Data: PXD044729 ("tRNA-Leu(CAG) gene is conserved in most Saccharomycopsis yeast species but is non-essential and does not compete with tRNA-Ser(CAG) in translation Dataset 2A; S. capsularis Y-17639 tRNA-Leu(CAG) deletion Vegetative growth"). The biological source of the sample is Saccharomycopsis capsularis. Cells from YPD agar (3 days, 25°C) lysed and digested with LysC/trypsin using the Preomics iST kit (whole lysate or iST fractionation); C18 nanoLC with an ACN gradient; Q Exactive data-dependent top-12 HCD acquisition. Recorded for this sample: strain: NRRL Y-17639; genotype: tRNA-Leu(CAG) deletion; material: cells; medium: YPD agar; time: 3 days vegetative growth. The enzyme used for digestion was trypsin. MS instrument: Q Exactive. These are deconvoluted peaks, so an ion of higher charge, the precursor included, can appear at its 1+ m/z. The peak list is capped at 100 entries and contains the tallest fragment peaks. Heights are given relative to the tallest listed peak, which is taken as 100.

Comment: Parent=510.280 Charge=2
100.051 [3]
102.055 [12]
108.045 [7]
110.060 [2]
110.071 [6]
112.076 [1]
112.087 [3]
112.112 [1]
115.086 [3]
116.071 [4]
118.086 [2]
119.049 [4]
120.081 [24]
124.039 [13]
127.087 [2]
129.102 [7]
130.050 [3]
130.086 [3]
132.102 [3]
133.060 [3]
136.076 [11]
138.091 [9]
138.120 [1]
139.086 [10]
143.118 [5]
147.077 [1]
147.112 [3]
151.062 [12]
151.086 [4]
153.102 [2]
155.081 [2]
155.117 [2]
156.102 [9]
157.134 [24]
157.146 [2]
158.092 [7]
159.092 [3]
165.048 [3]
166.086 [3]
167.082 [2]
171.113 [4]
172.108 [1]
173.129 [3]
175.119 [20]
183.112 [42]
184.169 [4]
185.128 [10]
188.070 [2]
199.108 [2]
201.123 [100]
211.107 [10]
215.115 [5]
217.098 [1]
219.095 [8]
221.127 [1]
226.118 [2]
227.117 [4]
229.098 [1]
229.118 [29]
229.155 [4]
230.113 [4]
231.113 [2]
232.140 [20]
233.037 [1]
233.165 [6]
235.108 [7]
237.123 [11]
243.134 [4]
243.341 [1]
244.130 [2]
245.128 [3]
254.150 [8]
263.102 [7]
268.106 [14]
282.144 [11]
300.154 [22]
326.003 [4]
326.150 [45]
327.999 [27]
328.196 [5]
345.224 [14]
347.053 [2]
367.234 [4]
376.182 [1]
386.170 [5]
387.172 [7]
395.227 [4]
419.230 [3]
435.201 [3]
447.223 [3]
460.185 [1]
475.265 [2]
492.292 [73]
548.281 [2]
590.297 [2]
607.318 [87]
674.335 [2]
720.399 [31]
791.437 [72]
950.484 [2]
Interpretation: EVALDFIGR, near certain
Modified residues: none; Intensity explained: 61%; Bonds covered: 7 of 8; Observed mass: 1018.545 Da; Order taken from the database: E1-V2
Ions assigned: 102.055 is a1, 112.087 is imm R-NH3, 120.081 is imm F, 143.118 is int. VA-CO, 157.134 is int. AL-CO, 158.092 is y1-NH3, 171.113 is int. VA, 175.119 is y1, 185.128 is int. AL, 201.123 is a2, 211.107 is b2-H2O, 215.115 is y2-NH3, 229.118 is b2, 232.140 is y2, 235.108 is int. DF-CO, 263.102 is int. DF, 282.144 is b3-H2O, 300.154 is b3, 328.196 is y3-NH3, 345.224 is y3, 395.227 is b4-H2O, 447.223 is int. ALDF, 475.265 is y4-NH3, 492.292 is y4, 590.297 is y5-NH3, 607.318 is y5, 720.399 is y6, 791.437 is y7